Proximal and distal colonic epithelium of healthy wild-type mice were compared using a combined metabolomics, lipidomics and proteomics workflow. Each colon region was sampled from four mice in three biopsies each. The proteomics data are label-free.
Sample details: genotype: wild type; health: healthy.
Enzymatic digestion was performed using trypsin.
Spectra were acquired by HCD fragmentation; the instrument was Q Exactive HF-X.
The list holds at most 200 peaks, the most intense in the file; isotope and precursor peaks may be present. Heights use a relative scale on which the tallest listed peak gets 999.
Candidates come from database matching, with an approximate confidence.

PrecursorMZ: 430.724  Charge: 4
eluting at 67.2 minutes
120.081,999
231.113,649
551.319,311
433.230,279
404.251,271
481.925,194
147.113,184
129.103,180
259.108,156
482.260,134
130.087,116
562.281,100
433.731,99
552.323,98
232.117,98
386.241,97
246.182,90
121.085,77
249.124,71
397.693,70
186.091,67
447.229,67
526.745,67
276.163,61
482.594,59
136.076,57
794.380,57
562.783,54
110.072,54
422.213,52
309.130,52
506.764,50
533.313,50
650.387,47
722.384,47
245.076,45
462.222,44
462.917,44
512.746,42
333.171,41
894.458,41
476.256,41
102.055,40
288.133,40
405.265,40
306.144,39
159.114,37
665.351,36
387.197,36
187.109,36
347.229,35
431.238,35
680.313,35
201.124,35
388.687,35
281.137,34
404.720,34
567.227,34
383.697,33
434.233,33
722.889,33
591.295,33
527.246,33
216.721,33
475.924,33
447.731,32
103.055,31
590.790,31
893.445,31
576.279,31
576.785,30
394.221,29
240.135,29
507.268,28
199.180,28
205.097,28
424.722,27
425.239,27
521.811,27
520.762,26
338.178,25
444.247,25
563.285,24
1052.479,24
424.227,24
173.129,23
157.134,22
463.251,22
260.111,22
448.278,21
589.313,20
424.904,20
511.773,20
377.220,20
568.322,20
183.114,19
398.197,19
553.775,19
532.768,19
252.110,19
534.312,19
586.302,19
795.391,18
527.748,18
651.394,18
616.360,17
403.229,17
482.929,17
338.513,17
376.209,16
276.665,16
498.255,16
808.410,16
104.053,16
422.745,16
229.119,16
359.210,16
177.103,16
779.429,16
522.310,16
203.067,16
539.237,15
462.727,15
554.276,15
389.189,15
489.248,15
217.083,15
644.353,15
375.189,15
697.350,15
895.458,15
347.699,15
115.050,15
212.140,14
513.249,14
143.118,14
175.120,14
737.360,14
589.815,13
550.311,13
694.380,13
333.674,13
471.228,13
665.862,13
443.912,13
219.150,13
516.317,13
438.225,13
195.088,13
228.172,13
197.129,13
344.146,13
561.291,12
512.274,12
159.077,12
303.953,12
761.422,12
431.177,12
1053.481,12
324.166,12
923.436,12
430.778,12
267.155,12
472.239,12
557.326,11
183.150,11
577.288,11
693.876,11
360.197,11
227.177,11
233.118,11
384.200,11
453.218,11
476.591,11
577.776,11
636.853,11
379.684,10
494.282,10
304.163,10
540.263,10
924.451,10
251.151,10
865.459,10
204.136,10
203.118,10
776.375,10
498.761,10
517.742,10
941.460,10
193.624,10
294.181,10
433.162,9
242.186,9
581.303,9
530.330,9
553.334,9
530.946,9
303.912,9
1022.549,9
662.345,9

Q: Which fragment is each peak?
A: a1 at 102.06 | imm H at 110.07 | int. GG at 115.05 | imm F at 120.08 | imm F M+1 at 121.09 | y1-18 at 129.10 | y1-17 at 130.09 | y1 at 147.11 | int. GT at 159.08 | int. TV-28 at 173.13 | int. FG-28 at 177.10 | int. TV-18 at 183.11 | y4-18^2 at 193.62 | int. GH at 195.09 | int. TV at 201.12 | int. FG at 205.10 | int. DE-28 at 217.08 | y2-18 at 228.17 | int. EV at 229.12 | int. IK at 242.19 | int. DE at 245.08 | y2 at 246.18 | a2 at 249.12 | int. HI at 251.15 | int. GGH at 252.11 | b2-18 at 259.11 | b2-18 M+1 at 260.11 | y5-18^2 at 267.16 | y5^2 at 276.16 | y5^2 M+1 at 276.67 | a3 at 306.14 | int. GGGH at 309.13 | int. DEV at 344.15 | y3 at 347.23 | y4-18 at 386.24 | y4 at 404.25 | y11^3 at 424.90 | y11^3 M+1 at 425.24 | y12^3 at 443.91 | b9-18^2 at 462.22 | b9-18^2 M+1 at 462.73 | y13^3 at 462.92 | y13^3 M+1 at 463.25 | b9^2 at 471.23 | int. KDEV at 472.24 | y14^3 at 481.93 | y14^3 M+1 at 482.26 | y14^3 M+2 at 482.59 | y14^3 M+3 at 482.93 | b10-18^2 at 526.75 | b10-18^2 M+1 at 527.25 | b10-18^2 M+2 at 527.75 | y15^3 at 530.95 | y5-18 at 533.31 | y5-18 M+1 at 534.31 | y5 at 551.32 | y5 M+1 at 552.32 | b6-18 at 567.23 | y10^2 at 568.32 | b11-18^2 at 576.28 | b11-18^2 M+1 at 576.79 | b11-18^2 M+2 at 577.29 | y11^2 at 636.85 | y6 at 650.39 | y6 M+1 at 651.39 | b7-18 at 680.31 | y13^2 at 693.88 | y13^2 M+1 at 694.38 | y14^2 at 722.38 | y14^2 M+1 at 722.89 | y7-18 at 761.42 | y7 at 779.43 | b8-18 at 808.41 | y8 at 894.46 | y8 M+1 at 895.46 | b9-18 at 923.44 | y9 at 1022.55 | b10-18 at 1052.48 | b10-18 M+1 at 1053.48

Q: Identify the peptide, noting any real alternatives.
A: EFGGGHIKDEVFGTVK [99%]